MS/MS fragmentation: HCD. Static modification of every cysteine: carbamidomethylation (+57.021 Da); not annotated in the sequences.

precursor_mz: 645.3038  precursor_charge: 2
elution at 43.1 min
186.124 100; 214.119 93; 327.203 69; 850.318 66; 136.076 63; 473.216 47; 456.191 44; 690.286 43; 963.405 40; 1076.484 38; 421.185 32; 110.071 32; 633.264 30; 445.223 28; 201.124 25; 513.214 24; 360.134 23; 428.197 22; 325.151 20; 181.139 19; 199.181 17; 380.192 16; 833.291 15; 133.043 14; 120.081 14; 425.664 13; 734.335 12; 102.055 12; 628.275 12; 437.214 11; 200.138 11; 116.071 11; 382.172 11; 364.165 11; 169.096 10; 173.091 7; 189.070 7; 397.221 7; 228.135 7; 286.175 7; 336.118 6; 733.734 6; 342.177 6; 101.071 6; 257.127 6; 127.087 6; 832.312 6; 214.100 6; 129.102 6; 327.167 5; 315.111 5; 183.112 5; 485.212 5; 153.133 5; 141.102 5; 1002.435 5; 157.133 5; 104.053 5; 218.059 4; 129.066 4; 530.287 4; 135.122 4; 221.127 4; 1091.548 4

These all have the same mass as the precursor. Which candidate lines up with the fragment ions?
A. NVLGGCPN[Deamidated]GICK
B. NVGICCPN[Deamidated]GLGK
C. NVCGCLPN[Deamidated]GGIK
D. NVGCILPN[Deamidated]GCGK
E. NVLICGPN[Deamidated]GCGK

The answer is E.

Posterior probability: 0.99
Ions assigned:
mz,ion
186.12,a2
214.12,b2
327.20,b3
850.32,y8
690.29,y7
963.41,y9
1076.48,y10
421.19,y4
633.26,y6
428.20,internal ICGP
833.29,y8-NH3
133.04,C(cam) immonium
425.66,y8++
364.17,y3
129.10,y1-H2O
315.11,internal CGP
218.06,internal CG